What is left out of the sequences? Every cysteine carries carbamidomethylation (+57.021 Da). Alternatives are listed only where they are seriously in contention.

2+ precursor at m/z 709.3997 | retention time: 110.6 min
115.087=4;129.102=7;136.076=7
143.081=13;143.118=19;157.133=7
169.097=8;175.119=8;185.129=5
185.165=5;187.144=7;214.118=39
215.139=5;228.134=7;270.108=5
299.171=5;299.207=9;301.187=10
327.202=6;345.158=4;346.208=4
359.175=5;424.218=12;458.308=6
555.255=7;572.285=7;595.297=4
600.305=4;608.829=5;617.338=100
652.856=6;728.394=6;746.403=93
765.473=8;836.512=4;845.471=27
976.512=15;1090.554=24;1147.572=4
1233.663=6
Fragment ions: 175.119 y1+ +R, 458.308 y4+ +GIL, 765.473 y7+ +GHI, 836.512 y8+ +A, 1233.663 y12+, 617.338 y12++, 652.856 y13++ +A, 185.129 b2+ +LA, 608.829 y12-NH3++, 157.133 a2+, 270.108 PGD internal
Potential peptides:
1) LAPGDQAGHIGILR | high
Molecular formula: C62H104N20O18; Theoretical neutral mass: 1416.7837 Da; Error: +0.8 ppm; Intensity explained: 31%; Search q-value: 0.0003; Precursor neutral mass: 1416.785 Da; Residues whose order the peaks leave open: P3-Q6, G8-I10, G11-L13
Probable co-eluting peptide: AAALNMVPTTTGAAK (2+), giving 143.081 b2+, 214.118 b3+, 327.202 b4+, 346.208 y4+, 572.285 b6+, 746.403 y8+, 845.471 y9+, 976.512 y10+, 1090.554 y11+

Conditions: Enzyme: trypsin. MS2 spectra: HCD, acquired on Q Exactive.